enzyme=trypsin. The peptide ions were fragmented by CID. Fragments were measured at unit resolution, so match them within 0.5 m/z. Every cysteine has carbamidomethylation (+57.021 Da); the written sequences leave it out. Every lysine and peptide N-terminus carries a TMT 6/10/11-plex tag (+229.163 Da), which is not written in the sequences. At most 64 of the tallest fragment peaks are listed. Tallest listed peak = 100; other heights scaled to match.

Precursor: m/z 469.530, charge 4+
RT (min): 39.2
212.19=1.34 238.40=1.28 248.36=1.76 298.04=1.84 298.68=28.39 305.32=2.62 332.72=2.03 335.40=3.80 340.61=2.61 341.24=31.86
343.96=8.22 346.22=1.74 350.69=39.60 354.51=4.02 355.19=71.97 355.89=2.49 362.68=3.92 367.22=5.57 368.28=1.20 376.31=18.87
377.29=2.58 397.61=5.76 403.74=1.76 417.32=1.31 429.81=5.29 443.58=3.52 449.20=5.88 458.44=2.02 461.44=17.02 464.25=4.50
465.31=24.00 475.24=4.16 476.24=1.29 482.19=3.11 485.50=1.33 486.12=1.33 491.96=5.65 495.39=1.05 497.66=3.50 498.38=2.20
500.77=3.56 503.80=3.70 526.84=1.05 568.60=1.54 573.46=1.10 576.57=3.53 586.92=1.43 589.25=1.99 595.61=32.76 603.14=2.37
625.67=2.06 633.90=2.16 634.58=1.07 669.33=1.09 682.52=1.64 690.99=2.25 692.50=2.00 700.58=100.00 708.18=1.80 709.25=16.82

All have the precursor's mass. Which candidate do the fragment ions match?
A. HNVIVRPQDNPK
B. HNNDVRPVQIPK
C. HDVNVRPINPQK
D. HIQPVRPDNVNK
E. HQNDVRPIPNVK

It is E, HQNDVRPIPNVK. b and y ions matched: 9 for A, 9 for B, 8 for C, 9 for D and 22 for E.

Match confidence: 0.99
Peak assignments: y(4)++ 343.96; b(1) 367.22; b(1) iso1 368.28; y(1) 376.31; y(1) iso1 377.29; precursor-H2O++++ 465.31; y(2) 475.24; y(2) iso1 476.24; y(8)++ 576.57; b(8)++ 595.61; y(9)++ 633.90; y(10)++ 690.99; b(10)++ 700.58